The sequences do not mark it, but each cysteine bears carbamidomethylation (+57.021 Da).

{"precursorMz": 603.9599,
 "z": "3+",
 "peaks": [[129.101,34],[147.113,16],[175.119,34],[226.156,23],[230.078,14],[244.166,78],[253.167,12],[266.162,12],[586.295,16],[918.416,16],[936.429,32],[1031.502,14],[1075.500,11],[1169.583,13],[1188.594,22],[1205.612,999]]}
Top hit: NDSSHVFHVDYHKPK (low)
Marked peaks:
129.101 → y_1-H2O
147.113 → y_1
226.156 → y_2-H2O
230.078 → b_2
244.166 → y_2

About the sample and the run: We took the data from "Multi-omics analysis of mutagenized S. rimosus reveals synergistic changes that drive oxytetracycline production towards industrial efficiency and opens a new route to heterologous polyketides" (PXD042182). The sample derives from Streptomyces rimosus subsp. rimosus. Experimental condition: material: cells. Digestion was done with trypsin. Tandem mass spectra were obtained on Q Exactive HF. Fragments with a clear isotope pattern were recalculated as singly charged ions.